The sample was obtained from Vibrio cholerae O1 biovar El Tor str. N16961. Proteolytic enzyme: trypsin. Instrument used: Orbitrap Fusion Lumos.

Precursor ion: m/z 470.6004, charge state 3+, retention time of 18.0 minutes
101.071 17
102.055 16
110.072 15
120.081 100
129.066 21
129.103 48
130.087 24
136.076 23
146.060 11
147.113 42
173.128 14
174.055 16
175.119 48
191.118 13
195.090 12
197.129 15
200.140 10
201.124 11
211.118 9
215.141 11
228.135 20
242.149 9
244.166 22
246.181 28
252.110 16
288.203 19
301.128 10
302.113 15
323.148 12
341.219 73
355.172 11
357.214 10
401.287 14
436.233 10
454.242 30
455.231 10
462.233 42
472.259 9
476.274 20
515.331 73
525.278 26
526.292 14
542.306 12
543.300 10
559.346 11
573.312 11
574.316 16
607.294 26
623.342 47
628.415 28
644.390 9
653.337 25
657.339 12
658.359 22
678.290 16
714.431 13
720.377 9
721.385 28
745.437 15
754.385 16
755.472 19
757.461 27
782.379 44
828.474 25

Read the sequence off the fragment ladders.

Precursor m/z = 470.6004, charge = 3+, neutral mass = 1408.779 Da.

For the y series, read from the C-terminus and start from water plus a proton (19.018):
y1 175.119: +156.101 = R
y2 288.203: +113.084 = L/I
y3 401.287: +113.084 = L/I
y4 515.331: +114.044 = N
y5 628.415: +113.084 = L/I
y6 757.461: +129.046 = E
MH+ - last y ion: 652.33 = a gap, left open

b series, reading in from the N-terminus, initial value a proton (1.007):
b(n) 454.242: +453.235 = a gap, left open
b(n) 525.278: +71.036 = A
b(n) 653.337: +128.059 = Q
b(n) 782.379: +129.042 = E

These singly charged ions give only part of the sequence: <gap 453.235>AQELNLLR. Each L may be isoleucine.

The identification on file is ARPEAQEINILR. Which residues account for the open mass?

ARPE accounts for the 453.235 gap (calc. 453.234).
Calculated mass 1408.779 Da; observed 1408.779 Da.

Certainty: very high, 99%
Assigned peaks:
mz,ion
175.119,y1
288.203,y2
401.287,y3
515.331,y4
628.415,y5
757.461,y6
543.300,y9^2
454.242,b4
525.278,b5
653.337,b6
782.379,b7
211.118,b2-NH3
436.233,b4-H2O
754.385,a7
341.219,INI internal
101.071,imm Q
102.055,imm E